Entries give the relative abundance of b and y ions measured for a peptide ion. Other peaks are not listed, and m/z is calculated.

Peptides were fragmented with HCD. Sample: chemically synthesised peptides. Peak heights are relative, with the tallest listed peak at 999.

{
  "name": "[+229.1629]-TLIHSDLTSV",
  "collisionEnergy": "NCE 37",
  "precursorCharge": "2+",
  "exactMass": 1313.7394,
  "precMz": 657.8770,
  "mz": [205.118, 306.166, 331.218, 391.242, 444.302, 448.756, 505.298, 555.821, 557.386, 599.337, 694.445, 781.477, 896.504],
  "rel": [30, 10, 20, 100, 120, 999, 120, 30, 320, 20, 70, 10, 60],
  "ann": ["y2", "y3", "b1", "b5^2+", "b2", "b6^2+", "b7^2+", "b8^2+", "b3", "b9^2+", "b4", "b5", "b6"]
}

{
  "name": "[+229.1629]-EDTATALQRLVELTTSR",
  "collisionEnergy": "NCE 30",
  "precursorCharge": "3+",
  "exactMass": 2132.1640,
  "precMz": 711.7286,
  "mz": [175.119, 262.151, 359.213, 363.199, 464.246, 474.240, 575.287, 577.330, 601.846, 608.330, 646.325, 658.388, 664.872, 706.373, 714.406, 744.431, 747.372, 778.928, 805.441, 818.409, 830.473, 835.470, 885.994, 887.987, 918.525, 931.493, 936.517, 980.033, 1059.552],
  "rel": [449, 56, 146, 79, 101, 584, 56, 550, 56, 337, 123, 79, 101, 819, 236, 45, 168, 909, 314, 427, 999, 314, 314, 348, 393, 292, 213, 382, 67],
  "ann": ["y1", "y2", "b1", "y3", "y4", "b2", "b3", "y5", "y10^2+", "b9^2+", "b4", "y11^2+", "b10^2+", "y6", "b11^2+", "y13^2+", "b5", "b12^2+", "y7", "b6", "y15^2+", "b13^2+", "b14^2+", "y16^2+", "y8", "b7", "b15^2+", "b16^2+", "b8"]
}

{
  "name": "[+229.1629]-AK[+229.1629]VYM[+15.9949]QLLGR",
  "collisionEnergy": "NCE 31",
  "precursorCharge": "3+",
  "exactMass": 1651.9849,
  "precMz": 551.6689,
  "mz": [175.119, 329.736, 379.270, 460.802, 534.320, 598.349, 654.891, 711.433, 739.944],
  "rel": [999, 666, 999, 999, 666, 999, 999, 333, 333],
  "ann": ["y1", "b2^2+", "b3^2+", "b4^2+", "b5^2+", "b6^2+", "b7^2+", "b8^2+", "b9^2+"]
}

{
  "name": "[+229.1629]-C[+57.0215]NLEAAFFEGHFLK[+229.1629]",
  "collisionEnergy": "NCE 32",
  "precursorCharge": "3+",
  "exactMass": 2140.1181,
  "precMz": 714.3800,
  "mz": [376.276, 387.247, 390.201, 415.758, 480.279, 489.360, 504.244, 553.813, 617.328, 627.348, 636.428, 698.385, 746.370, 753.356, 762.906, 773.487, 817.408, 826.890, 830.509, 883.432, 888.445, 959.551, 1035.513, 1106.620, 1182.582, 1253.688, 1311.624, 1368.646],
  "rel": [519, 480, 50, 360, 150, 999, 60, 110, 60, 120, 969, 80, 210, 440, 40, 230, 220, 250, 390, 100, 639, 210, 420, 140, 190, 60, 180, 360],
  "ann": ["y1", "y4^2+", "b1", "y5^2+", "y6^2+", "y2", "b2", "y7^2+", "b3", "y8^2+", "y3", "y10^2+", "b4", "b11^2+", "y11^2+", "y4", "b5", "b12^2+", "y5", "b13^2+", "b6", "y6", "b7", "y7", "b8", "y8", "b9", "b10"]
}

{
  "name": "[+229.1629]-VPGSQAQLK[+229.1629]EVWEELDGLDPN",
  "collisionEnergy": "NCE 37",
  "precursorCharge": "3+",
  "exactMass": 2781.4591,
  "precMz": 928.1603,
  "mz": [133.061, 230.114, 329.239, 345.140, 483.313, 570.345, 684.424, 698.403, 748.945, 769.441, 798.480, 891.519, 897.499, 956.041, 1020.562, 1077.104, 1134.617, 1163.128, 1277.184],
  "rel": [80, 999, 460, 170, 20, 20, 90, 30, 180, 20, 200, 80, 20, 100, 140, 20, 80, 70, 70],
  "ann": ["y1", "y2", "b1", "y3", "b3", "b4", "b9^2+", "b5", "b10^2+", "b6", "b11^2+", "b12^2+", "b7", "b13^2+", "b14^2+", "b15^2+", "b16^2+", "b17^2+", "b19^2+"]
}

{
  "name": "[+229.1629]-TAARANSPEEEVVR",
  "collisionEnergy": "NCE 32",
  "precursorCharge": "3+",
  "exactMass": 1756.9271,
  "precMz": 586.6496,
  "mz": [175.119, 274.187, 315.200, 331.218, 350.719, 373.256, 402.255, 407.740, 429.222, 451.256, 472.738, 473.292, 499.783, 502.298, 564.304, 628.825, 631.341, 678.847, 693.347, 714.365, 742.881, 760.384, 792.415, 857.436, 901.505, 944.468, 1058.511, 1129.548, 1385.686, 1484.754],
  "rel": [699, 50, 150, 50, 20, 230, 70, 100, 210, 220, 50, 70, 10, 200, 300, 370, 200, 30, 999, 100, 739, 80, 460, 460, 20, 100, 60, 90, 20, 10],
  "ann": ["y1", "y2", "b4^2+", "b1", "b5^2+", "y3", "b2", "b6^2+", "y7^2+", "b7^2+", "y8^2+", "b3", "b8^2+", "y4", "b9^2+", "b10^2+", "y5", "y12^2+", "b11^2+", "y13^2+", "b12^2+", "y6", "b13^2+", "y7", "b7", "y8", "y9", "y10", "b11", "b12"]
}

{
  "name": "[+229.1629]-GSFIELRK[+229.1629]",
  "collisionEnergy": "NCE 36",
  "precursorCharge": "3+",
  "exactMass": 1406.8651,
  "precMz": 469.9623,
  "mz": [266.692, 287.192, 323.234, 374.224, 376.276, 387.755, 516.806, 517.832, 521.292, 561.348, 634.376, 645.461, 763.419, 774.503, 876.503],
  "rel": [20, 30, 999, 120, 280, 20, 60, 20, 470, 40, 270, 10, 490, 10, 40],
  "ann": ["y2^2+", "b1", "y3^2+", "b2", "y1", "y4^2+", "b7^2+", "y6^2+", "b3", "y7^2+", "b4", "y3", "b5", "y4", "b6"]
}

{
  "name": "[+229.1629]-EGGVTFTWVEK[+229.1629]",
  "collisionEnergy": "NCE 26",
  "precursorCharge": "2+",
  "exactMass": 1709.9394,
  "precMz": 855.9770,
  "mz": [359.213, 376.276, 505.318, 572.324, 820.440, 891.514, 921.488, 1139.630, 1335.678, 1352.741],
  "rel": [333, 999, 666, 666, 333, 333, 333, 666, 666, 333],
  "ann": ["b1", "y1", "y2", "b4", "b6", "y5", "b7", "y7", "b10", "y10"]
}

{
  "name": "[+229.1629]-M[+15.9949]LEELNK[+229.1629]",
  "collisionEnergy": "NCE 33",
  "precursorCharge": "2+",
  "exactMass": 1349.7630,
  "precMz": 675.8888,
  "mz": [376.276, 377.206, 490.319, 603.403, 619.332, 732.445, 748.375, 861.488, 974.572],
  "rel": [999, 908, 818, 726, 272, 454, 182, 363, 454],
  "ann": ["y1", "b1", "y2", "y3", "b3", "y4", "b4", "y5", "y6"]
}